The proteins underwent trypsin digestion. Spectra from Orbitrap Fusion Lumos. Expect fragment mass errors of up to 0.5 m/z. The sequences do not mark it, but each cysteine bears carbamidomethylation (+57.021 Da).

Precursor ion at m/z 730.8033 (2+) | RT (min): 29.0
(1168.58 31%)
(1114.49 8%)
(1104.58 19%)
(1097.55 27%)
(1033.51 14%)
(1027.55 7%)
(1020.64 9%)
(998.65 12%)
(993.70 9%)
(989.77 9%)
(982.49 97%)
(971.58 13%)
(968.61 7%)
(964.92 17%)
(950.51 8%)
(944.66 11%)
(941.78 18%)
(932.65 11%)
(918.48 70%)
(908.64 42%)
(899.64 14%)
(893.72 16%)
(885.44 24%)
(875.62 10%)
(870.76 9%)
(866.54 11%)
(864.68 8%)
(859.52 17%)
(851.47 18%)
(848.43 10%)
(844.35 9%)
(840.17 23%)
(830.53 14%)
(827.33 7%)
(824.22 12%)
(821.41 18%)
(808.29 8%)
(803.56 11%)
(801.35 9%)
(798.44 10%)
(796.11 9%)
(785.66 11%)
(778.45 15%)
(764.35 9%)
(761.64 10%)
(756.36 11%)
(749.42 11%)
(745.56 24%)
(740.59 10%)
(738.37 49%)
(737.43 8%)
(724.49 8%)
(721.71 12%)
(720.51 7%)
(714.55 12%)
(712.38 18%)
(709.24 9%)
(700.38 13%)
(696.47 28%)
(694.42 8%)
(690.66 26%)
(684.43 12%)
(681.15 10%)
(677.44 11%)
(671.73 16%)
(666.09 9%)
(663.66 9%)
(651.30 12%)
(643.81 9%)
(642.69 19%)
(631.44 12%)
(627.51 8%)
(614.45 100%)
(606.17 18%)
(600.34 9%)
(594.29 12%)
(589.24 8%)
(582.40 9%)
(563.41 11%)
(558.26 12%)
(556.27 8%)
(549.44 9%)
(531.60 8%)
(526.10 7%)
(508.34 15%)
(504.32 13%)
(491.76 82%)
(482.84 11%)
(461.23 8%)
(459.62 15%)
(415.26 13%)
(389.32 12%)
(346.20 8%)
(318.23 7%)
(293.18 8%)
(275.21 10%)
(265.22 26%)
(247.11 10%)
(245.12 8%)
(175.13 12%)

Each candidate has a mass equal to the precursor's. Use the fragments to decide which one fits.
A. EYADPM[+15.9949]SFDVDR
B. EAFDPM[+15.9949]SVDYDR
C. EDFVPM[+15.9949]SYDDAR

A, which is EYADPM[+15.9949]SFDVDR. b and y ions matched: 13 for A, 4 for B and 3 for C.

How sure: very high, 99%
Interpreted peaks: y1+ 175.13 | y3+ 389.32 | y4+ 504.32 | y5+ 651.30 | y6+ 738.37 | y7+ 885.44 | y8+ 982.49 | y8++ 491.76 | y9+ 1097.55 | y9++ 549.44 | y10+ 1168.58 | b2+ 293.18 | y6-H2O+ 720.51 | b2-H2O+ 275.21 | b3-H2O+ 346.20 | b4-H2O+ 461.23 | b5-H2O+ 558.26 | a2+ 265.22